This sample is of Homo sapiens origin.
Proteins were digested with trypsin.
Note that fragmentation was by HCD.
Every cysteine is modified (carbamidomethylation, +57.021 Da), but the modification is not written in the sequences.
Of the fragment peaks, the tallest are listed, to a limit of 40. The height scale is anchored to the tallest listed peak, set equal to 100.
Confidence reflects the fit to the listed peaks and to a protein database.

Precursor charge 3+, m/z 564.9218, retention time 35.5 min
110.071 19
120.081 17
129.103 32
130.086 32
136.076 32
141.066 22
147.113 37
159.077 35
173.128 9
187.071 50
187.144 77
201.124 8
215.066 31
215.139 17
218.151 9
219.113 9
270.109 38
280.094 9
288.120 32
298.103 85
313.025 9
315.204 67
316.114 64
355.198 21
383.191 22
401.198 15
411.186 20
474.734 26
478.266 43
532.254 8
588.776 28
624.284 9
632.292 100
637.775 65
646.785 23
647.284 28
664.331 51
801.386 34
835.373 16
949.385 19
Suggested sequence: [Carbamyl]-GETVSGGNFHGEYPAK
Assignment confidence: fairly confident, 90%
Not ruled out: none
Mods: carbamylation on the N-terminus
Monoisotopic mass: 1691.7540 Da
Error: -6.1 ppm
Backbone bonds with an ion: 9 of 15
Measured neutral mass: 1691.744 Da
Residues the ladder does not order: G1-V4, G6-N8, G11-E12
Fragment annotation:
y1 147.113
y2 218.151
y3 315.204
y4 478.266
y6 664.331
y7 801.386
y7²⁺ 401.198
y8²⁺ 474.734
y11²⁺ 588.776
y12²⁺ 632.292
y1-H2O 129.103
y1-NH3 130.086
y2-NH3 201.124
internal GE-CO 159.077
internal GE 187.071
immonium H 110.071
immonium F 120.081
immonium Y 136.076